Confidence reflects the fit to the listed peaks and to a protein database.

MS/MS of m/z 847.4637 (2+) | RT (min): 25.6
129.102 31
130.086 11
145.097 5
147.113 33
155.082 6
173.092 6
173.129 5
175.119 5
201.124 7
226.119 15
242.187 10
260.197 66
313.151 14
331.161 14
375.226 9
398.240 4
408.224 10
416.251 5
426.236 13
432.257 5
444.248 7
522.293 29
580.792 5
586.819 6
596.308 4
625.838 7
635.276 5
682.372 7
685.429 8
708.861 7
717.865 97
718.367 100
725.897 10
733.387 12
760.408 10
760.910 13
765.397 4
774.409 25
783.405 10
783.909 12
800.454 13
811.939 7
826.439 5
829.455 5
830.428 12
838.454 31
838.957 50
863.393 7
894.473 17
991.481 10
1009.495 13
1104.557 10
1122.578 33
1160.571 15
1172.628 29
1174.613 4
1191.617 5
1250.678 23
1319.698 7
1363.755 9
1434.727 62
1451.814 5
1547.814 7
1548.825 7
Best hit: ATASLKIDRTDFDIK
Certainty: near certain, 99%
Lower-ranked matches: none in contention
PTMs: none | Calculated monoisotopic mass: 1692.9046 Da | Mass error: +4.8 ppm | Explained intensity: 85% | Backbone bonds with an ion: 12 of 14 | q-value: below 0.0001 | Protein: YceI family protein (Celly_0543, F0RA49) | Neutral mass: 1692.913 Da | Order not fixed by the main ion series: R9-D11
Identified fragments:
129.102  y(1)-18
130.086  y(1)-17
145.097  a(2)
147.113  y(1)
155.082  b(2)-18
173.092  b(2)
173.129  SL-28 internal
201.124  SL internal
226.119  b(3)-18
242.187  y(2)-18
260.197  y(2)
313.151  b(4)-18
331.161  b(4)
375.226  y(3)
416.251  a(5)
426.236  b(5)-18
444.248  b(5)
522.293  y(4)
586.819  b(11)^2+
625.838  y(10)^2+
682.372  y(11)^2+
685.429  b(7)
708.861  b(13)-18^2+
717.865  b(13)^2+
718.367  b(13)^2+ isotope
725.897  y(12)^2+
765.397  b(14)-18^2+
774.409  b(14)^2+
800.454  b(8)
811.939  y(14)^2+
838.454  prec-18^2+
838.957  prec-17^2+
894.473  y(7)
991.481  y(8)-18
1009.495  y(8)
1104.557  y(9)-18
1122.578  y(9)
1172.628  b(11)
1250.678  y(10)
1319.698  b(12)
1363.755  y(11)
1434.727  b(13)
1547.814  b(14)
1548.825  b(14) isotope

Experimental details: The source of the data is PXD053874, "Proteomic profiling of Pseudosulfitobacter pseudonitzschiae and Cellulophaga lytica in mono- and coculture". The study covers Cellulophaga lytica and Pseudosulfitobacter pseudonitzschiae. Sample details: material: cells from agar colonies; medium: RMAR agar (1.2% agar). Digestion was done with trypsin. Fragment spectra were generated by HCD and measured on Orbitrap Exploris 480.